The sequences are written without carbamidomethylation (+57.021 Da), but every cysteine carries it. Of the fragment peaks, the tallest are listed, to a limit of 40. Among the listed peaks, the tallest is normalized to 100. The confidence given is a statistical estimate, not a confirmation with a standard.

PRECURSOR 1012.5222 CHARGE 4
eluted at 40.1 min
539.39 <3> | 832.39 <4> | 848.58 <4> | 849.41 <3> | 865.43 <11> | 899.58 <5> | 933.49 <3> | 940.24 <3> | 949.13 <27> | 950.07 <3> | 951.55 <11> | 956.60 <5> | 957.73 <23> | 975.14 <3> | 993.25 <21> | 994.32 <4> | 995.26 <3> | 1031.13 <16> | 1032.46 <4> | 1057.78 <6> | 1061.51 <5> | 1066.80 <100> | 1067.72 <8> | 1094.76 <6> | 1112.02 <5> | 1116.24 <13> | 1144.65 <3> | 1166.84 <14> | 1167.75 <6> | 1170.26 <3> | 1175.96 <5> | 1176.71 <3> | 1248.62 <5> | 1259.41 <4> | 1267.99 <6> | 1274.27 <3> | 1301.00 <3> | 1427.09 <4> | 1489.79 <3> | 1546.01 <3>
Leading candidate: LNPDVNLVDTLN(deam)GGEYTVFAPTNAAFDKLPAATIDQLK (0.60)
Observed mass: 4046.060 Da
Fragment assignments: 539.39 -> b5; 848.58 -> b8-NH3; 865.43 -> b8; 956.60 -> y9; 957.73 -> y18++; 993.25 -> y19++; 1066.80 -> y20++; 1094.76 -> y31+++; 1116.24 -> y21++ or b21++; 1166.84 -> y22++ or b22++; 1259.41 -> b24++; 1427.09 -> y27++; 1489.79 -> b28++

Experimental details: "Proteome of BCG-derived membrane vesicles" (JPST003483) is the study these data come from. The sample was sourced from Mycobacterium tuberculosis variant bovis BCG. Sample conditions: strain: BCG; material: membrane vesicles; extract: SDS-PAGE in-gel tryptic digest. The digestion used trypsin. Which instrument? LTQ Orbitrap Velos Pro. Expect fragment mass errors of up to 0.5 m/z.